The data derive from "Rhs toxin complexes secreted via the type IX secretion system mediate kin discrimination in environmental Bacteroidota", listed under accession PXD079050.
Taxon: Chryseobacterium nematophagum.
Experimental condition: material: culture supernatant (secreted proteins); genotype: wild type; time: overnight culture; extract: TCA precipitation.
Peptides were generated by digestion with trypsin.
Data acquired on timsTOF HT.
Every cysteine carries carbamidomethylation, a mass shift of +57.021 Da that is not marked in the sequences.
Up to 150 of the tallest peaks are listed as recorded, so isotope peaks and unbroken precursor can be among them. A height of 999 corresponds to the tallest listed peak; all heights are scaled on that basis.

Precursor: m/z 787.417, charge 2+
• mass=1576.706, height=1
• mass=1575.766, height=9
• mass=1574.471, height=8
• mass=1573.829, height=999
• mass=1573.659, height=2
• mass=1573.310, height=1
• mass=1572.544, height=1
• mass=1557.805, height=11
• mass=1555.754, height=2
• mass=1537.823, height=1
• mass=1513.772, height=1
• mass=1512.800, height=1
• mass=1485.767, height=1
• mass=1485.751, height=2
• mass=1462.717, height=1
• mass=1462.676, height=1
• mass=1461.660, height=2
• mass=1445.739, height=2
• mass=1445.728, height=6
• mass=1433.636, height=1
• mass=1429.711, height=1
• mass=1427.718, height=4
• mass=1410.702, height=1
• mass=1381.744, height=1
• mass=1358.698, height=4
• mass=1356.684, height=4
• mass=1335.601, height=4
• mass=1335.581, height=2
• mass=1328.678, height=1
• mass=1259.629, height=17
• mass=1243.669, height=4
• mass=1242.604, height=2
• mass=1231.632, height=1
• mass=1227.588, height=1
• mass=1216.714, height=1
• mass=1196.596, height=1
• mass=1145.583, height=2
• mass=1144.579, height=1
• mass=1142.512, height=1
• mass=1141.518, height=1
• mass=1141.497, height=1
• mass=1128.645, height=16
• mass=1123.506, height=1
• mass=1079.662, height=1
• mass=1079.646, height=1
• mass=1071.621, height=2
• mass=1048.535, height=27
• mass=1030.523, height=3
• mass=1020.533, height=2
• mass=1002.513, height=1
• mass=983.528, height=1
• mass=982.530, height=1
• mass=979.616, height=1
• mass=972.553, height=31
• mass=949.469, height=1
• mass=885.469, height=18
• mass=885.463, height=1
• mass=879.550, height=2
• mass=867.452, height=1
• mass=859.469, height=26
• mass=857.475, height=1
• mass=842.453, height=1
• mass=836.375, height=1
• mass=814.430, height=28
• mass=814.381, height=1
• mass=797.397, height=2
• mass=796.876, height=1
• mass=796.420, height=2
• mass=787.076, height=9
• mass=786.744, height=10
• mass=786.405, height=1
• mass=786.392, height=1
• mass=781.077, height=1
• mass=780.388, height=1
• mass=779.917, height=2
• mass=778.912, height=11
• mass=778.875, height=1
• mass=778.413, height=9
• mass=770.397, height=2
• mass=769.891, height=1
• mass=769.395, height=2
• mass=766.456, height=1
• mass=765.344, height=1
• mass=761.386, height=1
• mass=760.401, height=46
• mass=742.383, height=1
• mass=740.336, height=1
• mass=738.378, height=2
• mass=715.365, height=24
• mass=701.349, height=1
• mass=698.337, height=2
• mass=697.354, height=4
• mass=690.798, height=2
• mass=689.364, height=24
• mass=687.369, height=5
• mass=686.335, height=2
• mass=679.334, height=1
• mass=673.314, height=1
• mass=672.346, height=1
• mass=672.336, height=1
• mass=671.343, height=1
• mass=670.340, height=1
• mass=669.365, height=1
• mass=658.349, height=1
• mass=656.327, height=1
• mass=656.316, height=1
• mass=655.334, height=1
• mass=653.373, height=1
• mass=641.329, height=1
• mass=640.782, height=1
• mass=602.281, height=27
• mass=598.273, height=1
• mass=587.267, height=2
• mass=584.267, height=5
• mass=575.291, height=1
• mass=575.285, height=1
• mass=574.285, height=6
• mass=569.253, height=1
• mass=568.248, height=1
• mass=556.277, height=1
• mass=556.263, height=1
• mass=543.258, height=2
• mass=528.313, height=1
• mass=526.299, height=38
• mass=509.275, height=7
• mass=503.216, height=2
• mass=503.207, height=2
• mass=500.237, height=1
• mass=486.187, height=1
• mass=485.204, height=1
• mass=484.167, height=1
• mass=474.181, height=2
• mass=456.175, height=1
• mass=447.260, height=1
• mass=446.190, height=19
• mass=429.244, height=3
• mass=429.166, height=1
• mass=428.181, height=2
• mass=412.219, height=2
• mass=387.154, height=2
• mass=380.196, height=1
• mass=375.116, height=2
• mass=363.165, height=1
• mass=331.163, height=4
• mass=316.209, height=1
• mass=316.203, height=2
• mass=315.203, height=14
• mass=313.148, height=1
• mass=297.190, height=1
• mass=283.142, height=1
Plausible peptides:
1) KSDDGVLVAYPNPAK - 99%
Molecular formula: C70H112N18O23 | Calculated mass: 1572.8148 Da | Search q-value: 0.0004 | Observed mass: 1572.819 Da | Termini: one end was not made by the enzyme | Order taken from the database: none
Assigned peaks:
315.203	y(3)
429.244	y(4)
526.299	y(5)
689.364	y(6)
760.401	y(7)
859.469	y(8)
972.553	y(9)
1071.621	y(10)
1128.645	y(11)
1243.669	y(12)
1358.698	y(13)
1445.728	y(14)
331.163	b(3)
446.190	b(4)
503.207	b(5)
602.281	b(6)
715.365	b(7)
814.430	b(8)
885.469	b(9)
1048.535	b(10)
1145.583	b(11)
1259.629	b(12)
1356.684	b(13)
1427.718	b(14)
412.219	y(4)-NH3
509.275	y(5)-NH3
672.336	y(6)-NH3
313.148	b(3)-H2O
428.181	b(4)-H2O
429.166	b(4)-NH3
485.204	b(5)-H2O
486.187	b(5)-NH3
584.267	b(6)-H2O
697.354	b(7)-H2O
698.337	b(7)-NH3
796.420	b(8)-H2O
867.452	b(9)-H2O
1030.523	b(10)-H2O
1242.604	b(12)-NH3
1410.702	b(14)-NH3
574.285	a(6)
687.369	a(7)
857.475	a(9)
1020.533	a(10)
1231.632	a(12)
778.413	prec-H2O 2+
1573.829	prec
283.142	int. NPA
375.116	int. SDDG
380.196	int. PNPA
387.154	int. DDGV
447.260	int. LVAY
316.209	y(3) iso1
575.285	a(6) iso1
575.291	a(6) iso1
778.912	prec-H2O 2+ iso1